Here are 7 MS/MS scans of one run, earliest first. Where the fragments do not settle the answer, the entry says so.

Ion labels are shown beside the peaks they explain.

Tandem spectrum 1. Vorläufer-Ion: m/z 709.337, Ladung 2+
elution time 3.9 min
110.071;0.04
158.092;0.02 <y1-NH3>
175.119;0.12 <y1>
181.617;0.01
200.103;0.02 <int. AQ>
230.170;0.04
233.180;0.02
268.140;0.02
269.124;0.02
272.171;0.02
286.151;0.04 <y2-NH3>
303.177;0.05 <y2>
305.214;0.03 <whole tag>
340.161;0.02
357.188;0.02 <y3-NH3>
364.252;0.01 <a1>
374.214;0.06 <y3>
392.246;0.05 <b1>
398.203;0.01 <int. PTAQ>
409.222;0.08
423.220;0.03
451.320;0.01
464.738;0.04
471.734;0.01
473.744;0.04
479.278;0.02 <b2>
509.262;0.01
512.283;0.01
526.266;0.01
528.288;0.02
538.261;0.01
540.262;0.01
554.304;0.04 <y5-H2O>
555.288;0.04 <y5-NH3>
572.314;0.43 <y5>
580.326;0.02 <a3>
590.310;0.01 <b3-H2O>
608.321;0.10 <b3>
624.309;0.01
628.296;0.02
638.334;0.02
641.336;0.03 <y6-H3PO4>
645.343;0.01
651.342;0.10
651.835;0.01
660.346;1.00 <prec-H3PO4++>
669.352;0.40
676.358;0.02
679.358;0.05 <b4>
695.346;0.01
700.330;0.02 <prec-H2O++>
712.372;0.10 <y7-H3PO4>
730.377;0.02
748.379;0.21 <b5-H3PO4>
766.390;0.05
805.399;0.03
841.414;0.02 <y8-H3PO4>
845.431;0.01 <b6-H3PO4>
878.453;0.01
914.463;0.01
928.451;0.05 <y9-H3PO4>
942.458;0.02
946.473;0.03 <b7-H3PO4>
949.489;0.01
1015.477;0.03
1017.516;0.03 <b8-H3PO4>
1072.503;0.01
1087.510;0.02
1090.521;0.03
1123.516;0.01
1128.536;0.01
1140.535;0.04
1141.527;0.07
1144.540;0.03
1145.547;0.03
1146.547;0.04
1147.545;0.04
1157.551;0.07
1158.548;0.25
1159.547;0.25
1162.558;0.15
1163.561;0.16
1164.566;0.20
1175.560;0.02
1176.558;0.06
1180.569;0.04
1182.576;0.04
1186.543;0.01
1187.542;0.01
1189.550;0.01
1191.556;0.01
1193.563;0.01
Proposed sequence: (tmtpro)-SSEAS(ph)PTAQR (very strong, 99%)
Bond coverage: 8 of 9; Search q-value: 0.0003; Protein match: BRCA1-associated protein (BRAP, Q7Z569)

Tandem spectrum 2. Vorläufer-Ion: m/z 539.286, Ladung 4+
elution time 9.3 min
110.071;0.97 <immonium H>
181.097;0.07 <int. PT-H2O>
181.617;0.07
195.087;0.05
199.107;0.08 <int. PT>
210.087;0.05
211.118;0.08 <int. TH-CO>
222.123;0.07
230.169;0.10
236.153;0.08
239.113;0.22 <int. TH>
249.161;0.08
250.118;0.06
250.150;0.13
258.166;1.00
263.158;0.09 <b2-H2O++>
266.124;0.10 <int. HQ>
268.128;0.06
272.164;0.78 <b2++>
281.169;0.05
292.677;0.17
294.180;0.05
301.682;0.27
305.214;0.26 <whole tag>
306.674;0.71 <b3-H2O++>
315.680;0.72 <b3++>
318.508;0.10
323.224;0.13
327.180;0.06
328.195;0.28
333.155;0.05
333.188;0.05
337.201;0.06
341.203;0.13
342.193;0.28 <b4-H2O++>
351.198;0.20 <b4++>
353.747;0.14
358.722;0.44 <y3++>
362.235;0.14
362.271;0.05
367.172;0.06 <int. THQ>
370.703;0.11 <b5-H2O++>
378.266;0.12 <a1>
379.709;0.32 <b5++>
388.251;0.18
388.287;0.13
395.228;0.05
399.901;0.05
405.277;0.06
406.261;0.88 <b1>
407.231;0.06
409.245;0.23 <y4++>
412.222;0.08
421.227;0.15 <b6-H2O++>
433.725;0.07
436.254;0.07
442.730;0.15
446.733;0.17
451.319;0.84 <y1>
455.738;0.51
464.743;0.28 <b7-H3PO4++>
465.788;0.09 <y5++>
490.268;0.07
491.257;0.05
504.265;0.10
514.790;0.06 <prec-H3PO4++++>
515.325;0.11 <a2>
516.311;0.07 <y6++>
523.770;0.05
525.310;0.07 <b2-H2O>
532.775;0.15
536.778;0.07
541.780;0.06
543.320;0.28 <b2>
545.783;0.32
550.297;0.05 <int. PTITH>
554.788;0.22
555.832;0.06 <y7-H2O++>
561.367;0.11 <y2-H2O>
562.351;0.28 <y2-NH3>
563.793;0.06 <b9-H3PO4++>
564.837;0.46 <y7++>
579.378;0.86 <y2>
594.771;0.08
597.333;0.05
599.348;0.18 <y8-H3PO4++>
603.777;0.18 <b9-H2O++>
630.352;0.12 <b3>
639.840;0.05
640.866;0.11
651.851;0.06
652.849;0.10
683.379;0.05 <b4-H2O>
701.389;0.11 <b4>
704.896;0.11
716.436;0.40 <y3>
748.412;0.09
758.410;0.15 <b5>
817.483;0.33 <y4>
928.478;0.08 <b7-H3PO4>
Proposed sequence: (tmtpro)-THSAGTS(ph)PTITHQK(tmtpro) (moderate, 80%); alternatively (tmtpro)-THSAGT(ph)SPTITHQK(tmtpro) (very weak, 20%)
The site of the modification is ambiguous.
Protein match: Insulin receptor substrate 1 (IRS1, P35568)

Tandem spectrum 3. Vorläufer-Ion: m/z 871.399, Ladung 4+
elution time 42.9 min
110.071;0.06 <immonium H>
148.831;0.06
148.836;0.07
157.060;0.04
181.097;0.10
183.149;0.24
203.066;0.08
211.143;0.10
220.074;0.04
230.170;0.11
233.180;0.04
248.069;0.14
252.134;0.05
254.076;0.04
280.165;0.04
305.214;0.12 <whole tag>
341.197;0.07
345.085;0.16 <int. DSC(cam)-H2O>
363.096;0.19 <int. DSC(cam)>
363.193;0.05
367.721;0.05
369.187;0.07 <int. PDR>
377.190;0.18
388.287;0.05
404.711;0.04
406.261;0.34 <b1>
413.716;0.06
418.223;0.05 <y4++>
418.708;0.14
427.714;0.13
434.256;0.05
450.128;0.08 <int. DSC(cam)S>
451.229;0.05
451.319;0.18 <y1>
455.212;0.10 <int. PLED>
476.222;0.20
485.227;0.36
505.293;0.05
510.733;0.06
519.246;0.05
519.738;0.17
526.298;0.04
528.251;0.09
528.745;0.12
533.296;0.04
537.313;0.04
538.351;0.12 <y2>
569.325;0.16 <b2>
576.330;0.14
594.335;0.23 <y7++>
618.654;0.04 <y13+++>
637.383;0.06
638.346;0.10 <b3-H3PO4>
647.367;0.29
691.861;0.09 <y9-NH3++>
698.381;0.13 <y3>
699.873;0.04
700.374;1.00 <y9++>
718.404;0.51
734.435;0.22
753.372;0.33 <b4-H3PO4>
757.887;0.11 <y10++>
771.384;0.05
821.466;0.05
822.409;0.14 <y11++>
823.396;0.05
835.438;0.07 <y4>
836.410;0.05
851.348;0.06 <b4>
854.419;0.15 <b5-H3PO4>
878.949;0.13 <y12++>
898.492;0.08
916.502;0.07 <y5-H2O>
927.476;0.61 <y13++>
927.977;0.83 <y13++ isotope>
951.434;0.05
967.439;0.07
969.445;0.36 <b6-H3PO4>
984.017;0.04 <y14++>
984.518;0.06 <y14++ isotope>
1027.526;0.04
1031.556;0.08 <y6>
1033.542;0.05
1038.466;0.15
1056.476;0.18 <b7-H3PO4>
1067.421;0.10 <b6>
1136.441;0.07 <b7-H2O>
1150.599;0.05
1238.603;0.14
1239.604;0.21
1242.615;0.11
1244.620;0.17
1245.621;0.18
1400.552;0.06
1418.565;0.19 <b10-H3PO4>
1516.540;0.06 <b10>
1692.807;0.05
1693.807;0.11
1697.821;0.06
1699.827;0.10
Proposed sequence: (tmtpro)-TYS(ph)DTDSC(cam)SDIPLEDPDRPVHC(cam)SK(tmtpro) (moderate, 80%); alternatively (tmtpro)-TYSDT(ph)DSC(cam)SDIPLEDPDRPVHC(cam)SK(tmtpro) (very weak, 15%)
The site of the modification is ambiguous.
Protein match: Pleckstrin homology domain-containing family A member 3 (PLEKHA3, Q9HB20)

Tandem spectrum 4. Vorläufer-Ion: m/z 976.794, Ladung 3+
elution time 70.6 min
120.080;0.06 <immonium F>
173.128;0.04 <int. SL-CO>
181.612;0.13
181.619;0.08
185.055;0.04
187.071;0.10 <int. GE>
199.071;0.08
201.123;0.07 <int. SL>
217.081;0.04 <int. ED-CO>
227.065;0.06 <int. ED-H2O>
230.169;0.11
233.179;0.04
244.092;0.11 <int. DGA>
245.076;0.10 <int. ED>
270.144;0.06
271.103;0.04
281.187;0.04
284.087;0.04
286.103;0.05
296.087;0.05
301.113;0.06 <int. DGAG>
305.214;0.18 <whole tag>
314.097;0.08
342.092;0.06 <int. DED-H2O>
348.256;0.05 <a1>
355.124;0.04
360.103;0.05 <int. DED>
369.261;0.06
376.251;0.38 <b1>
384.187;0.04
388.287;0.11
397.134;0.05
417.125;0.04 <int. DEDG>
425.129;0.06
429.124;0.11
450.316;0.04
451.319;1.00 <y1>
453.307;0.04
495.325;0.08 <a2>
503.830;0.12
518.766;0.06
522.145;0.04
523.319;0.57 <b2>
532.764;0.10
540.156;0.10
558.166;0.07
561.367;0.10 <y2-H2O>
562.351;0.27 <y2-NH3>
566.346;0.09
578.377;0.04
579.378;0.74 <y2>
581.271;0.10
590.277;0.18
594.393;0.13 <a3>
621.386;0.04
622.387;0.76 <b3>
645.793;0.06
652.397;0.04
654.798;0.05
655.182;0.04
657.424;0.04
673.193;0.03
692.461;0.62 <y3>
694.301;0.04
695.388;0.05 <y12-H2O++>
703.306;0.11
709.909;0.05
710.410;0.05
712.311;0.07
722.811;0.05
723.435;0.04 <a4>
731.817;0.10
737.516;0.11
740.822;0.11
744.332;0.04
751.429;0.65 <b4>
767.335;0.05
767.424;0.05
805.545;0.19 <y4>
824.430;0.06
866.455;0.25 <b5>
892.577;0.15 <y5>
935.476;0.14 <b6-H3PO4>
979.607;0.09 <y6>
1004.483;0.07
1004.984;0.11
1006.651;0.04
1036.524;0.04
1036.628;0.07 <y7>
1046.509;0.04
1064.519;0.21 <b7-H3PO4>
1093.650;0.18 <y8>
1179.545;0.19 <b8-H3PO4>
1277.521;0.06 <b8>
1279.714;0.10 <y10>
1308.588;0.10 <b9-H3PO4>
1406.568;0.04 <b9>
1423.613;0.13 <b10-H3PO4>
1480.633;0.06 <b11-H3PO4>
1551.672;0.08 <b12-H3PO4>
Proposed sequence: (tmtpro)-AFVEDS(ph)EDEDGAGEGGSSLLQK(tmtpro) (very strong, 99%)
Bond coverage: 16 of 21; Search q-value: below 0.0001; Protein match: Protein KRI1 homolog (KRI1, Q8N9T8)

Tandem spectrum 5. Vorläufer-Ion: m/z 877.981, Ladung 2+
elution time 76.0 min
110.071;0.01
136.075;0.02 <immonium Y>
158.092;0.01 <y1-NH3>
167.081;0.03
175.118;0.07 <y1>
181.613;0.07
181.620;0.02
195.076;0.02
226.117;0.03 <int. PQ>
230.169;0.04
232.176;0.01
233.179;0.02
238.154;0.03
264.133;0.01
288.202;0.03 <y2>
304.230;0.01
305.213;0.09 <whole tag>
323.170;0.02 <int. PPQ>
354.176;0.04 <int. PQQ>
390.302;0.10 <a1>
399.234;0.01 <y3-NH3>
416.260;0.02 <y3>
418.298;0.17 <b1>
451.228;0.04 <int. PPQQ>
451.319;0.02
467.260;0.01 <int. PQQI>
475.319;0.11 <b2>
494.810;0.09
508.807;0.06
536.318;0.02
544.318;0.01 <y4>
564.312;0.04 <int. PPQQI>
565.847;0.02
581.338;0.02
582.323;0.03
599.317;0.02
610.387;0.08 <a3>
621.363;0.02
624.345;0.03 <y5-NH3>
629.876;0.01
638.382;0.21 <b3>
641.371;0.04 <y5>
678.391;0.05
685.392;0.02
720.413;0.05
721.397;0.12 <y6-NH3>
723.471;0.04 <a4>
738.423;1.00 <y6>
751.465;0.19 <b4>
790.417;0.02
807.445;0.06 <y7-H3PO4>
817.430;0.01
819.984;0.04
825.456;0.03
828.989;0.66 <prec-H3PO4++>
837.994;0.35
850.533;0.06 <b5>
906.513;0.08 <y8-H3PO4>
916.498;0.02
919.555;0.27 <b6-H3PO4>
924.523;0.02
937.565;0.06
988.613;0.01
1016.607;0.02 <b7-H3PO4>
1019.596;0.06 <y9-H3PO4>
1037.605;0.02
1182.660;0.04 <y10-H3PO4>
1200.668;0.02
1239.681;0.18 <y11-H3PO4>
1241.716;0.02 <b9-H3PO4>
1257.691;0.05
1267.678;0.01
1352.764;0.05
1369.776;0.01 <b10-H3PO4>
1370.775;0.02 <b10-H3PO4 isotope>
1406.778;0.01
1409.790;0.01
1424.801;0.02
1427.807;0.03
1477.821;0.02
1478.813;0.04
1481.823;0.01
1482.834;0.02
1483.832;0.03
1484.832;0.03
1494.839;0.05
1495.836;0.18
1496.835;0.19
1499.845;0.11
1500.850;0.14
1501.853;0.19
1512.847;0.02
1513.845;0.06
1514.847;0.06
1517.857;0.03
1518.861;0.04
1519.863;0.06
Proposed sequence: (tmtpro)-LGYLVS(ph)PPQQIR (very strong, 99%)
Bond coverage: 11 of 11; Protein match: E3 ubiquitin-protein ligase RBBP6 (RBBP6, Q7Z6E9)

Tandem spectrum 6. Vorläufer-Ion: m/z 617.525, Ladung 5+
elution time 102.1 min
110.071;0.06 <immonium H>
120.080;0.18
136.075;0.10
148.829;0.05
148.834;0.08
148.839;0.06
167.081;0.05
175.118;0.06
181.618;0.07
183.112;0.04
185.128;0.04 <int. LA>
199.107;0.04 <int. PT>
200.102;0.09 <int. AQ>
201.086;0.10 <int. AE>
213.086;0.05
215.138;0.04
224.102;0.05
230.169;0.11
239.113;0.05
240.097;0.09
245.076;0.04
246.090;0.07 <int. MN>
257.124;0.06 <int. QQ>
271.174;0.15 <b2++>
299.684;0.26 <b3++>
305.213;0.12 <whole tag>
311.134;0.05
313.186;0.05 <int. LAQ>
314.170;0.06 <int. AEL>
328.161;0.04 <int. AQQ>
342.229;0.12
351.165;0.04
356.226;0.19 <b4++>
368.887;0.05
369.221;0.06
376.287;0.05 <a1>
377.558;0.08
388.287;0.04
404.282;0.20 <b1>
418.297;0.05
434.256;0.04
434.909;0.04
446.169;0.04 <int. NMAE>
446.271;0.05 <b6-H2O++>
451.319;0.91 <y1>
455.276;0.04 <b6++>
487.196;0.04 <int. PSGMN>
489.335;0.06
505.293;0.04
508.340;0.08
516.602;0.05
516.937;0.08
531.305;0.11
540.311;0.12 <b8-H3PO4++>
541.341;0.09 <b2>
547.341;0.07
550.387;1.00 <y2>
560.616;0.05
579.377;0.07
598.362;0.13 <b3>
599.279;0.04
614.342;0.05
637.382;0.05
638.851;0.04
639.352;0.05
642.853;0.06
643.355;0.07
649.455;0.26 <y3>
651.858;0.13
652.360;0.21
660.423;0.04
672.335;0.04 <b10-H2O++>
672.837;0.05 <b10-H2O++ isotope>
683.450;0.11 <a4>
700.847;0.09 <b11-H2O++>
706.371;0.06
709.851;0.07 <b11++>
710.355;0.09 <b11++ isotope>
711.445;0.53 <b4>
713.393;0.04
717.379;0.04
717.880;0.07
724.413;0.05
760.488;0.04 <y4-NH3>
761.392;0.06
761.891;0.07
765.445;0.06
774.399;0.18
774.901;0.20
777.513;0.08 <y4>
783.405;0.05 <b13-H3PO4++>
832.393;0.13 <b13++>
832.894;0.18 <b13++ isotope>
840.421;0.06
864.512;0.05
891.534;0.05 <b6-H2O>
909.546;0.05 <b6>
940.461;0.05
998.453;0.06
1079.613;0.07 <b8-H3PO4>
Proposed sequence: (tmtpro)-VHGLPTTS(ph)PSGMNMAELAQQVVK(tmtpro) (moderate, 80%); alternatively (tmtpro)-VHGLPTT(ph)SPSGMNMAELAQQVVK(tmtpro) (very weak, 15%)
The site of the modification is ambiguous.
Protein match: Transcription factor EB (TFEB, P19484)

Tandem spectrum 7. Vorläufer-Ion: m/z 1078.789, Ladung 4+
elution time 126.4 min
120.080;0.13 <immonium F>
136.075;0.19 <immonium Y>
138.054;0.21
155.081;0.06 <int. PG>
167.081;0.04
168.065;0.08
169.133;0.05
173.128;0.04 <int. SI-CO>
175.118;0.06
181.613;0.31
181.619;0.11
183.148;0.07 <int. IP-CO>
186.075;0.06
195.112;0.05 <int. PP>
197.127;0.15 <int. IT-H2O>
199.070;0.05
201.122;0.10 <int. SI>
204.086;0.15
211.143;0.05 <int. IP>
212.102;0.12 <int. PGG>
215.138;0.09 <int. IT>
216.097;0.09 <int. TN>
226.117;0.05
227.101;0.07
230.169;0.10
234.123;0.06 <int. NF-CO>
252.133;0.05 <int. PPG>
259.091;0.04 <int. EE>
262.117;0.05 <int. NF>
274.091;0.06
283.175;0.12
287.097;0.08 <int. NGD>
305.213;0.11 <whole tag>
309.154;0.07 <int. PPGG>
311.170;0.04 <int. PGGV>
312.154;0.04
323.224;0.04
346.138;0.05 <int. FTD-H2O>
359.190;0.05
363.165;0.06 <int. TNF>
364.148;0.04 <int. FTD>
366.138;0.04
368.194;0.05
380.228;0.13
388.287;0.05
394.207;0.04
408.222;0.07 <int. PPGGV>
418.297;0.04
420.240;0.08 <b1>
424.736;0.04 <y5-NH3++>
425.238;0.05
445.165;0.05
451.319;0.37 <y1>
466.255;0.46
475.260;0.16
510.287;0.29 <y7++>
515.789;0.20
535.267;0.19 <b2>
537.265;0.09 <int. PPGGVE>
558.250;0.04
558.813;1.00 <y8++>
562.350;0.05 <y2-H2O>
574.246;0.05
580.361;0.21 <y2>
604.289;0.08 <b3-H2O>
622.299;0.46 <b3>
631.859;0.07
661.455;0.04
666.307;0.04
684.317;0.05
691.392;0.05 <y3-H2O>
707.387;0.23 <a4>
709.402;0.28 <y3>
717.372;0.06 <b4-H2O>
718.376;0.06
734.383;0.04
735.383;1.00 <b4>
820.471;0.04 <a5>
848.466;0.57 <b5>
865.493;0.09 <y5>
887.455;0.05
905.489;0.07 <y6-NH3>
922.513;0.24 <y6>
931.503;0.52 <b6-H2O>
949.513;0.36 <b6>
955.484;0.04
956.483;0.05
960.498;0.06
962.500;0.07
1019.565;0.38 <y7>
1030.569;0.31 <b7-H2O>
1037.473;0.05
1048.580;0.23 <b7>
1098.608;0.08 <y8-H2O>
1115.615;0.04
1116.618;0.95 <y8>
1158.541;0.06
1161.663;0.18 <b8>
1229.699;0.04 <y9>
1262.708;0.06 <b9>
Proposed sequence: (tmtpro)-DDSIITVLTGNGDYYSSGNDLTNFTDIPPGGVEEK(tmtpro) (very strong, 99%)
Bond coverage: 17 of 34; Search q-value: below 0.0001; Protein match: Enoyl-CoA delta isomerase 2 (ECI2, O75521)

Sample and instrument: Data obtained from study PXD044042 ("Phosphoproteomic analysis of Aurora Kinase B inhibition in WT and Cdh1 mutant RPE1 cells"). Sample: Homo sapiens. Sample details: strain: RPE1; material: cells; tmt mix: wild type and Cdh1 mutant, barasertib and untreated. The proteins underwent trypsin digestion. Acquisition details: instrument Orbitrap Eclipse, fragmentation HCD.